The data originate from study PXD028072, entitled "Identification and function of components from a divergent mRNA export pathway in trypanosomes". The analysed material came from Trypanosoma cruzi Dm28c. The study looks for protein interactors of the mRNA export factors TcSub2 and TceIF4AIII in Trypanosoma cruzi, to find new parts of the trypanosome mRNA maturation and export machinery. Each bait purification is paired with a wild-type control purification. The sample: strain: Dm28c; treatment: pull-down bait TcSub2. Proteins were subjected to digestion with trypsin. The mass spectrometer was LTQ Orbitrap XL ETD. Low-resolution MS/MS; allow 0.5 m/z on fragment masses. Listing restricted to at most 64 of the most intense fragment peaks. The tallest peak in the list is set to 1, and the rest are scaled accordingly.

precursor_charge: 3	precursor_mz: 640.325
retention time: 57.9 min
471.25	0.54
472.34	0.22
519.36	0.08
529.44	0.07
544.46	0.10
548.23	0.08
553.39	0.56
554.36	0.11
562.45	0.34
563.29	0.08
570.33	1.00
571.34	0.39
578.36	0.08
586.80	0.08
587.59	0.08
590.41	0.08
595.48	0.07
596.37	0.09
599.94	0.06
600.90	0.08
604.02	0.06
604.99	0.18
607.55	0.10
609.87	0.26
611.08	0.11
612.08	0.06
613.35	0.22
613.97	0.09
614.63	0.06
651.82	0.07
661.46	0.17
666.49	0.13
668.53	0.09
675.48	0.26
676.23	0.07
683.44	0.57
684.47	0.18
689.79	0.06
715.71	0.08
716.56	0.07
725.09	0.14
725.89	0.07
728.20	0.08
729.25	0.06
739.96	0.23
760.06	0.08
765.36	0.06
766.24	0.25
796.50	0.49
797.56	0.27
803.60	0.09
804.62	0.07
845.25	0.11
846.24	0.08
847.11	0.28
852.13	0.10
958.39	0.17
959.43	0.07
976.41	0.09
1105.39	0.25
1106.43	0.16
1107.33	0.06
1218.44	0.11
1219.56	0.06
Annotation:
| m/z | ion |
|---|---|
| 471.25 | y4+ |
| 570.33 | y5+ |
| 683.44 | y6+ |
| 796.50 | y7+ |
| 852.13 | y14++ |
| 976.41 | b8+ |
| 562.45 | b9++ |
| 675.48 | b11++ |
| 725.09 | b12++ |
| 845.25 | b7-H2O+ |
| 958.39 | b8-H2O+ |
| 1105.39 | b9-H2O+ |
| 609.87 | b10-H2O++ |
| 553.39 | b9-H2O++ or y5-NH3+ |
| 666.49 | b11-H2O++ or y6-NH3+ |
| 571.34 | y5+ isotope |
| 684.47 | y6+ isotope |
| 797.56 | y7+ isotope |
| 959.43 | b8-H2O+ isotope |
| 1106.43 | b9-H2O+ isotope |
Likeliest peptide: ESDMRDELM[Oxidation]LIVPVQK
Conf.: high, 90%
Other candidates: none
Modified residues: oxidation on M9
Formula: C81H139N21O28S2
Monoisotopic mass: 1917.9540 Da
Backbone bonds with an ion: 6 of 15
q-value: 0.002
Order not shown by the fragments: E1-S2, D3-L8, P13-K16